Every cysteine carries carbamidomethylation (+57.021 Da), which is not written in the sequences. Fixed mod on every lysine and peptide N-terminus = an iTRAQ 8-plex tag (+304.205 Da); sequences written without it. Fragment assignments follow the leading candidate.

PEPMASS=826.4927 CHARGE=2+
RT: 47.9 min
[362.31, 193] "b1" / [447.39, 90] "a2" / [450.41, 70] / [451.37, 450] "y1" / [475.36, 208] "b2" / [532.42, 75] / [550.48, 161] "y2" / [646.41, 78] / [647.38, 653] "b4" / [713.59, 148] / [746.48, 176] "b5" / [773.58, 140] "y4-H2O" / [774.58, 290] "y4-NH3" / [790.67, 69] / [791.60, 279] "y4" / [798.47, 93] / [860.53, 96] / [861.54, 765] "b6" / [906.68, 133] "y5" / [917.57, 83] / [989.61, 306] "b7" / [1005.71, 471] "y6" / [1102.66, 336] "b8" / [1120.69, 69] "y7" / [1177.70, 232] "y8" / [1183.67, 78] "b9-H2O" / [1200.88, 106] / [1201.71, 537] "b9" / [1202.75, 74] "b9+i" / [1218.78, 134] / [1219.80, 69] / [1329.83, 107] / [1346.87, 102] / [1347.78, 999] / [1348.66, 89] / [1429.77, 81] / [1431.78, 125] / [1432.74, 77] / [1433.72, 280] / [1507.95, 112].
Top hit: GLGDVDQLVK (very high, 99%)
PTMs: only the fixed ones
Elemental formula: C59[13C]14H126N18[15N]2O22
Error: -3.5 ppm
Explained intensity: 65%
Source protein: Lipoprotein lipase (Lpl, Q06000)
Position in protein: 256-265
Precursor neutral mass: 1650.971 Da
Order not fixed by the main ion series: none

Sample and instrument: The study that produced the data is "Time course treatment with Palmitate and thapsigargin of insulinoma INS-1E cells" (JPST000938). The sample material stems from Rattus rattus. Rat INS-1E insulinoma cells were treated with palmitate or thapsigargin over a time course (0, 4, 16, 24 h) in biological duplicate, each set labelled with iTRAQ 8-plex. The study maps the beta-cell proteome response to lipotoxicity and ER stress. The sample: material: INS-1E insulinoma cells; strain: INS-1E. Digestion enzyme: trypsin. Precursors were fragmented using CID; instrument: LTQ Orbitrap Velos. Expect fragment mass errors of up to 0.5 m/z.